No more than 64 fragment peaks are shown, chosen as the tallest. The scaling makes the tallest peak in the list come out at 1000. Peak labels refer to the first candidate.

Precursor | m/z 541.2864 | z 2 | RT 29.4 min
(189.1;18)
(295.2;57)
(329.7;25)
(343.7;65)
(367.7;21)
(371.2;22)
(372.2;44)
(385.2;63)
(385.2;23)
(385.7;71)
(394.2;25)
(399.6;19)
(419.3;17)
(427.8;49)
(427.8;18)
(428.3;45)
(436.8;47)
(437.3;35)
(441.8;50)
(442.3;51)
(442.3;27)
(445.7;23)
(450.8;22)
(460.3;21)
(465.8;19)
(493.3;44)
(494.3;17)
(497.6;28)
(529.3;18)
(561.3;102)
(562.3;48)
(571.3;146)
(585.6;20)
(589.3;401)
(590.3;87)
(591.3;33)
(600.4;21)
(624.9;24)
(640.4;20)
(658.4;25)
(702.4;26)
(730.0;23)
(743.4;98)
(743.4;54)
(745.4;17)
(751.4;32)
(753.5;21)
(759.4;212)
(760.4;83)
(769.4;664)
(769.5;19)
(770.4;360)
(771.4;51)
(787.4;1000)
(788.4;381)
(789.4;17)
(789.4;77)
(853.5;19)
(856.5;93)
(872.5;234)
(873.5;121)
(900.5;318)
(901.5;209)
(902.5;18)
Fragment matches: [(295.2, "y2 +IY"), (493.3, "y4 +PT"), (385.2, "b3 +EVR"), (442.3, "b4 +G"), (589.3, "b5 +F"), (787.4, "b7 +PT"), (900.5, "b8 +I"), (571.3, "b5-H2O"), (769.4, "b7-H2O"), (561.3, "a5"), (658.4, "a6"), (759.4, "a7"), (872.5, "a8"), (494.3, "y4 isotope"), (590.3, "b5 isotope"), (788.4, "b7 isotope"), (901.5, "b8 isotope")]
Peptide: EVRGFPTIY (confidence 99%)
Mods: none | Molecular formula: C51H76N12O14 | Calculated mass: 1080.5604 Da | Bond coverage: 5 of 8 | Species: Homo sapiens | Observed mass: 1080.558 Da | Residues whose order the peaks leave open: E1-R3, P6-T7

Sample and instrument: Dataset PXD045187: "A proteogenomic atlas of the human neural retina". Taxonomy: Homo sapiens. Sample details: material: neural retina; clinical group: healthy (no visual impairment). Enzymatic digestion was performed using chymotrypsin. Spectrometer: timsTOF Pro 2. MS2 resolution: low (0.5 m/z tolerance).